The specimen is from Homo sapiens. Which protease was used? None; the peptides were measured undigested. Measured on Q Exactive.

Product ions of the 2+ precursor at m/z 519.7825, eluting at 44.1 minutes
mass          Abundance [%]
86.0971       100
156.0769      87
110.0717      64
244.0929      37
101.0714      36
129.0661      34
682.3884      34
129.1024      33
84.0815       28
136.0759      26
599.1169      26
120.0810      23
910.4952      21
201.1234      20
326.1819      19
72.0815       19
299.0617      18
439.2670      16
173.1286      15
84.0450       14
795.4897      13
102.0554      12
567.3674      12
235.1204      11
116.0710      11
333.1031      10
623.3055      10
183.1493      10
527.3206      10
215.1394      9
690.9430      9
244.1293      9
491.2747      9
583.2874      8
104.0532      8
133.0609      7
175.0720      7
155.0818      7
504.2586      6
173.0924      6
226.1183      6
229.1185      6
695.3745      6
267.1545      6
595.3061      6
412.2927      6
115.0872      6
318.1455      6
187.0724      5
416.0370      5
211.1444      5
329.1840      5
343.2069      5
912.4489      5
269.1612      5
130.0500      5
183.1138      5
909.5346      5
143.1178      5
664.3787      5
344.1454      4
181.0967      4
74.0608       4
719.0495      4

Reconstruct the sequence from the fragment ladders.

For precursor m/z 519.7825 and charge 2+: neutral mass 1037.550 Da.

For the y series, read from the C-terminus and start from water plus a proton (19.018):
y1 156.0769: +137.0591 = H
y2 269.1612: +113.0843 = L/I
y3 326.1819: +57.0207 = G
y4 439.2670: +113.0851 = L/I
y5 567.3674: +128.1004 = K
y6 682.3884: +115.0210 = D
y8 910.4952: +228.1068 = a gap (could be D + L/I, or E + V, or M + P, in either order)
What is left from the last y ion to MH+: 128.06 = a gap (could be Q, or A + G, in either order)

b ions in order from the N-terminus, measured from a proton (1.007):
b? 129.0661: +128.0588 = a gap (could be Q, or A + G, in either order)
b? 244.0929: +115.0268 = D

From b 244.0929, y 682.3884 and the neutral mass: 113.08 = L/I

That gives {128.0588}DLDKLGLH; these steps do not settle the rest. Leu and Ile weigh the same, so both are written L.

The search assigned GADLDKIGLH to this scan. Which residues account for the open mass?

- GA: calculated 128.059, observed 128.0588
Total: 1037.551 Da calculated, 1037.550 Da from the precursor.

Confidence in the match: confident
Annotation: 84.0815 Imm-K-NH3, 86.0971 Imm-L/I, 101.0714 a2, 110.0717 Imm-H, 129.0661 b2, 156.0769 y1, 187.0724 int. AD, 201.1234 int. DL-CO, 229.1185 int. DL, 244.0929 b3, 244.1293 int. DK, 269.1612 y2, 326.1819 y3, 344.1454 int. DLD, 412.2927 int. KIGL, 439.2670 y4, 491.2747 y9 2+, 567.3674 y5, 664.3787 y6-H2O, 682.3884 y6, 695.3745 b7-H2O, 910.4952 y8